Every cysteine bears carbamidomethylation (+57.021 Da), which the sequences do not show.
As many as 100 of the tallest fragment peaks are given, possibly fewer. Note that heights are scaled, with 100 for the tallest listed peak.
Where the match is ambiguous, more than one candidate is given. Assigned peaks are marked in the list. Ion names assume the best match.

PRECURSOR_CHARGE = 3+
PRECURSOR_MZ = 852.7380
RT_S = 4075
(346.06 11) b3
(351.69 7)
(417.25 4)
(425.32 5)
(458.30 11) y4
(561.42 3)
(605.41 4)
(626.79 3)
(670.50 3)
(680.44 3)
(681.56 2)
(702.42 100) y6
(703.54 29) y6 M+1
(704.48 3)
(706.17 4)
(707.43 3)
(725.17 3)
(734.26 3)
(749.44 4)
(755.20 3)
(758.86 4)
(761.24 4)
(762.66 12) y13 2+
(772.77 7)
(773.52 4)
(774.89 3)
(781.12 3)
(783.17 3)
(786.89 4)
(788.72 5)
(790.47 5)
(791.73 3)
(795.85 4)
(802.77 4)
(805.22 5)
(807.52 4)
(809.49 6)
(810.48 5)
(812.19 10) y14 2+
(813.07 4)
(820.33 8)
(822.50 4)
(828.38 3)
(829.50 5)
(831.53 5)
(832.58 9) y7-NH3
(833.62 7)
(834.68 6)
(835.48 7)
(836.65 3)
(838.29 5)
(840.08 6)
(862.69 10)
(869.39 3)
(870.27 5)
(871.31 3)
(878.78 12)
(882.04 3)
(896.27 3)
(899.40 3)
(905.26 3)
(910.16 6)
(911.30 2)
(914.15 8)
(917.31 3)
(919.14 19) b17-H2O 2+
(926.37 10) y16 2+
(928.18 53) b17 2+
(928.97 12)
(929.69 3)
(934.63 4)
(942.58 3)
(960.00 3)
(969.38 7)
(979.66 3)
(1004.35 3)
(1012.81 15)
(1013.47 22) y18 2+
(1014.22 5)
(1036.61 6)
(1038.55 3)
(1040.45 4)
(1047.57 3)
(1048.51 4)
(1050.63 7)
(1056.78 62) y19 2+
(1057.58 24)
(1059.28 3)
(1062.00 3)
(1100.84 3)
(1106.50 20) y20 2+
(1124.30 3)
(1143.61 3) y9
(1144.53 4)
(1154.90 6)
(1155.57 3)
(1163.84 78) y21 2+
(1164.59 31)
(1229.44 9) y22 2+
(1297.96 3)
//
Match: VMDVSSSLDVGHADMYFPFPSVR
Chance of being right: 0.99
Next best: none
Elemental formula: C114H170N28O35S2; Precursor mass error: +3.8 ppm; Cleavages seen: 11 of 22; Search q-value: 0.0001; Protein: Methyltransferase type 11 domain-containing protein (Tb09.211.4450, Q38D66); Residues: 219-241; Measured neutral mass: 2555.192 Da; Residues whose order the peaks leave open: L8-D9, G11-D14, M15-F17, P18-F19, P20-R23

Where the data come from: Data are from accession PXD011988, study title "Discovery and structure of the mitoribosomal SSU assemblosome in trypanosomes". Sampled organism(s): Trypanosoma brucei brucei TREU927. Reduction (TCEP), alkylation (iodoacetamide), Lys-C and trypsin digestion, Sep-Pak tC18 cleanup; LC-MS/MS on LTQ Orbitrap Elite, 120,000 resolution MS1, ion trap fragmentation. Conditions of this sample: strain: TREU927; material: affinity-purified mitoribosomal small subunit assembly intermediate. The peptides come from proteins digested with trypsin. Mass spectrometer used: LTQ Orbitrap Elite. Fragments were measured at unit resolution, so match them within 0.5 m/z.